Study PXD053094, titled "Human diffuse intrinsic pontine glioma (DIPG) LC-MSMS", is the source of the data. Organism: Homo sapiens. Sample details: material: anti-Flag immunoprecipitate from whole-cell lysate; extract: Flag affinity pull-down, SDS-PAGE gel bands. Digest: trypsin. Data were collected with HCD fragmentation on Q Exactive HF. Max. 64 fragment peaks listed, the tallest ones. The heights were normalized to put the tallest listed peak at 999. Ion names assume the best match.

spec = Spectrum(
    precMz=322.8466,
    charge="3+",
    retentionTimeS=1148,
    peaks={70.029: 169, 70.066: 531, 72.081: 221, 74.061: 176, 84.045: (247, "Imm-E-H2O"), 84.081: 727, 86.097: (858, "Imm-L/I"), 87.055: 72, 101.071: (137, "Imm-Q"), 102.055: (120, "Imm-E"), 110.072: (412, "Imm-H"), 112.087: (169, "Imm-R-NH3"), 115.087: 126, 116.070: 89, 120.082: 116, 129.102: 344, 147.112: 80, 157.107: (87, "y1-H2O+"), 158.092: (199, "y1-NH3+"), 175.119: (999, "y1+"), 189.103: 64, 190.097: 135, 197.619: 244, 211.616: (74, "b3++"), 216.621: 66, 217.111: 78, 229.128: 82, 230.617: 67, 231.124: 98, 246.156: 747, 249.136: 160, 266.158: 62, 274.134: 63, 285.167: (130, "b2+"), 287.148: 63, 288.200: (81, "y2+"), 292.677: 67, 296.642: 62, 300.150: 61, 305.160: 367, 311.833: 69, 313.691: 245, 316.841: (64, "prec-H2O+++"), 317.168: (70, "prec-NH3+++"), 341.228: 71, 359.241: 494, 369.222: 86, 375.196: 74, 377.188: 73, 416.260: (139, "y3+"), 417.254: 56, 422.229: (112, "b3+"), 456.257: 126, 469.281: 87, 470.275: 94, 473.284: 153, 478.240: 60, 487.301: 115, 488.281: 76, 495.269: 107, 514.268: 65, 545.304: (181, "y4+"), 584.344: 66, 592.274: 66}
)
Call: RQHEQLR
Match confidence: 98%
Mods: none | Molecular formula: C39H67N17O12 | Calculated mass: 965.5155 Da | Explained intensity: 36% | Backbone bonds with an ion: 5 of 6 | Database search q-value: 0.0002 | Source protein: Cytoplasmic dynein 1 heavy chain 1 (DYNC1H1, Q14204) | Taxon: Homo sapiens | Order not shown by the fragments: R1-Q2